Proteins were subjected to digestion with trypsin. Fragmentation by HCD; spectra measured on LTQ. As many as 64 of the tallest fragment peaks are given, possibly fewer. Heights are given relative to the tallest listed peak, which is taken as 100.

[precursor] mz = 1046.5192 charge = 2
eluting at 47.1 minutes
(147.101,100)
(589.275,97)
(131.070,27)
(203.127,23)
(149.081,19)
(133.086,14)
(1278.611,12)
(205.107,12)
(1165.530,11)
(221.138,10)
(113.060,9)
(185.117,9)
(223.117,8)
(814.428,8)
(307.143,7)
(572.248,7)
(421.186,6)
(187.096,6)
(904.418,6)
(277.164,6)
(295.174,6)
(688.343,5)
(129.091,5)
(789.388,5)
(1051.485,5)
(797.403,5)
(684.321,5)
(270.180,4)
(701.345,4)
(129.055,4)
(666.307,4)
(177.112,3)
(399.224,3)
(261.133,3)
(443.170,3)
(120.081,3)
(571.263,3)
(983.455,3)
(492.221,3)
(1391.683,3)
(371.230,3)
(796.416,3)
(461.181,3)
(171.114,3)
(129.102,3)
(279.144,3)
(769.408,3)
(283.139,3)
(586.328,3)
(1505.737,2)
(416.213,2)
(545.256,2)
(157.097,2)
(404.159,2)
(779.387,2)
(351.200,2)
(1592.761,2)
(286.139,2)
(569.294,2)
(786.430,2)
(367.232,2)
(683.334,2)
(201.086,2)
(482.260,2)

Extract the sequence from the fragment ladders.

The precursor sits at m/z 1046.5192 with charge 2+, so the neutral mass is 2091.024 Da.

Reading the y ions from the C-terminus, with water plus a proton (19.018) as the start:
y2 307.143: +288.125 = a gap consistent with C(+57.02) + K
y3 421.186: +114.043 = N
y4 492.221: +71.035 = A
y5 589.275: +97.054 = P
y6 688.343: +99.068 = V
y7 789.388: +101.045 = T
y8 904.418: +115.030 = D
y9 1051.485: +147.067 = F
y10 1165.530: +114.045 = N
y11 1278.611: +113.081 = L/I
y12 1391.683: +113.072 = L/I
y13 1505.737: +114.054 = N
y14 1592.761: +87.024 = S
Gap from the last y ion to MH+: 499.27 = a gap (residues unknown)

The b series goes from the N-terminus, and its starting value is a proton (1.007):
b2 171.114: +170.107 = a gap consistent with A + V, or G + L/I
b3 270.180: +99.066 = V
b4 399.224: +129.044 = E
b(n) 701.345: +302.121 = a gap (residues unknown)
b(n) 814.428: +113.083 = L/I

The complement of y 1592.761 lies 101.05 from b 399.224: T

Sequence with mass gaps: [170.107 Da]VETSNLLNFDTVPAN[288.125 Da]. L is written for L/I.

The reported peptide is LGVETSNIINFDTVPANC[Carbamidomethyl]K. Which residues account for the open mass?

- LG: calculated 170.106, observed 170.107
- C[Carbamidomethyl]K: calculated 288.126, observed 288.125
Peptide mass: 2091.031 Da (calculated).

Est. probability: 0.99
Annotated peaks: 307.14: y(2), 421.19: y(3), 492.22: y(4), 589.28: y(5), 688.34: y(6), 789.39: y(7), 904.42: y(8), 1051.49: y(9), 1165.53: y(10), 1278.61: y(11), 1391.68: y(12), 1505.74: y(13), 1592.76: y(14), 171.11: b(2), 270.18: b(3), 399.22: b(4), 701.35: b(7), 814.43: b(8), 129.10: y(1)-H2O, 404.16: y(3)-NH3, 572.25: y(5)-NH3, 482.26: b(5)-H2O, 569.29: b(6)-H2O, 683.33: b(7)-H2O, 684.32: b(7)-NH3, 796.42: b(8)-H2O, 797.40: b(8)-NH3, 371.23: a(4), 786.43: a(8), 157.10: internal-GV, 283.14: internal-PAN, 286.14: internal-GVE, 416.21: internal-TSNI, 443.17: internal-PANC[Carbamidomethyl], 120.08: Imm-F